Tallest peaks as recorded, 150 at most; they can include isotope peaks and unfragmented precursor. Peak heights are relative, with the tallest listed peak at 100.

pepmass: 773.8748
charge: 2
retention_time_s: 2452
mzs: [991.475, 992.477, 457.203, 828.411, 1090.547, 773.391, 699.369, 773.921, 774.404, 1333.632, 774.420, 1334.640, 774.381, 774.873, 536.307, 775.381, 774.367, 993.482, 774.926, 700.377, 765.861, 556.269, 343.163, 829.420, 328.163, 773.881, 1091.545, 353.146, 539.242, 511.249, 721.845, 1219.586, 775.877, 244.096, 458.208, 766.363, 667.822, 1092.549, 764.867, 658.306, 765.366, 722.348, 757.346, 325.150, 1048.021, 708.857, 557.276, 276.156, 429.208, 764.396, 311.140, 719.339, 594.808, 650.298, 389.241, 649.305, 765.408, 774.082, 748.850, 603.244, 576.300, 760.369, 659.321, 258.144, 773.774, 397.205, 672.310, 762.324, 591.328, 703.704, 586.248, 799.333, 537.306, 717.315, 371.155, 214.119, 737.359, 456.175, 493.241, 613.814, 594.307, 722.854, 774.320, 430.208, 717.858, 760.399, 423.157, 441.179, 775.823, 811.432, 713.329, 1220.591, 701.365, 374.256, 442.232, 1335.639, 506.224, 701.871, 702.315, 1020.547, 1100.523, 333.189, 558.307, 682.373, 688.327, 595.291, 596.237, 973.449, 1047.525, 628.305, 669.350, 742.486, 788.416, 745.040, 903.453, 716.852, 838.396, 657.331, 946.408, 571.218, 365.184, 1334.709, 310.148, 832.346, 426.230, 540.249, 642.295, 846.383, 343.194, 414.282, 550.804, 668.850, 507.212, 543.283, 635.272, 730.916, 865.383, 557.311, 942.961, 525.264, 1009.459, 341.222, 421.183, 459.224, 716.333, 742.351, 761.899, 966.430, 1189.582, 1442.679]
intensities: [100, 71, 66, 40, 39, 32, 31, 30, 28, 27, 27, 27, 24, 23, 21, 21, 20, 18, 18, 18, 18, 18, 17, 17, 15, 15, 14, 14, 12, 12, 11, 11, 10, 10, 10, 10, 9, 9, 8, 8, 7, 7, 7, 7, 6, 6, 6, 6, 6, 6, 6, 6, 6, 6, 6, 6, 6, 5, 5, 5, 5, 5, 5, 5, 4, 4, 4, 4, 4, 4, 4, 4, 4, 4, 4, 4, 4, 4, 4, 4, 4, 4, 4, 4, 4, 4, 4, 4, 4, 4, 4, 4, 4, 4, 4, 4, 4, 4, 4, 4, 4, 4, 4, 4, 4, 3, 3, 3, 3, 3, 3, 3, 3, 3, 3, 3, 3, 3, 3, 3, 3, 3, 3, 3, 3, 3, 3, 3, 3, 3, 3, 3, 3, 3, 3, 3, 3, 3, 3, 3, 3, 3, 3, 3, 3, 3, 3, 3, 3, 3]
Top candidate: NVNEVYEYFLEK - very high
Modifications: none | Molecular formula: C72H103N15O23 | Precursor mass error: -0.1 ppm | Share of listed intensity explained: 52% | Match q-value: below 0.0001 | Source protein: Aminotransferase (NU08_2004, A0A444W0C3) | Location: 290-301 | Precursor neutral mass: 1545.735 Da | Order not fixed by the main ion series: E11-K12
Interpreted peaks:
y7: 991.48
y7 13C: 992.48
b4: 457.20
y6: 828.41
y8: 1090.55
y5: 699.37
y10: 1333.63
y10 13C: 1334.64
y4: 536.31
y7 13C2: 993.48
y5 13C: 700.38
b5: 556.27
internal VNE: 343.16
y6 13C: 829.42
b3: 328.16
y8 13C: 1091.55
b5-NH3: 539.24
y9: 1219.59
b4 13C: 458.21
y8 13C2: 1092.55
p-H2O^2: 764.87
y10-H2O^2: 658.31
p-H2O^2 13C: 765.37
internal VNE-H2O: 325.15
b5 13C: 557.28
y2: 276.16
a4: 429.21
b3-NH3: 311.14
b6: 719.34
y3: 389.24
internal YEYF: 603.24
y2-H2O: 258.14
y4 13C: 537.31
b2: 214.12
internal YEY: 456.18
a4 13C: 430.21
y9 13C: 1220.59
internal VNEV: 442.23
y10 13C2: 1335.64
internal NEVY: 506.22
b6-NH3: 702.32
y7-H2O: 973.45
y11^2: 716.85
b3-H2O: 310.15
b5-NH3 13C: 540.25

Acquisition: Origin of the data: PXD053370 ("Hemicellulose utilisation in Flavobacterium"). The sample was taken from Flavobacterium sp. F52. Conditions of this sample: strain: DSM2064 (UW101); material: whole cells; medium: minimal A medium with xyloglucan. Digestion: trypsin. Instrument = Orbitrap Fusion.